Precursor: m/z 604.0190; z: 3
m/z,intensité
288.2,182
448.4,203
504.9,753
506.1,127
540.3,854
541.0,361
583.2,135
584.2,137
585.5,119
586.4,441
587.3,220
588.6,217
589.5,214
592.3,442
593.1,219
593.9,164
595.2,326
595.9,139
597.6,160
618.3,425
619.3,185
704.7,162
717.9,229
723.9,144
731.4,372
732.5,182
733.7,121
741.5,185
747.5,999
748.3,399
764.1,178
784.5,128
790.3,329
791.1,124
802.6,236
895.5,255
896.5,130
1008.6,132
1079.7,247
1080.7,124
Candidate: VNINDIILIALNTDLR, probability 90%
Molecular formula: C80H140N22O25
Explained intensity: 43%
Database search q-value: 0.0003
Measured neutral mass: 1809.035 Da
Residues whose order the peaks leave open: V1-L8, N12-T13, L15-R16
Marked peaks:
* 540.3 = b10++
* 504.9 = b9++
* 618.3 = y5
* 731.4 = y6
* 895.5 = b8
* 1079.7 = b10
* 802.6 = y7
* 448.4 = b8++
* 619.3 = y5 isotope
* 732.5 = y6 isotope
* 288.2 = y2
* 704.7 = b13++
* 1008.6 = b9
* 896.5 = b8 isotope
* 784.5 = y7-H2O
* 1080.7 = b10 isotope

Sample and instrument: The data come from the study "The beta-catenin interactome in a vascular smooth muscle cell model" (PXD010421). Organism(s): Rattus norvegicus. Experimental condition: strain: A10 (ATCC CRL-1476); material: aortic vascular smooth muscle cells; medium: high glucose DMEM with 10% fetal bovine serum; treatment: rabbit serum control pull-down; extract: immunoprecipitate eluate. The proteins had been digested by trypsin. Spectra were recorded on LTQ Orbitrap Elite using CID fragmentation. Fragment tolerance: 0.5 m/z.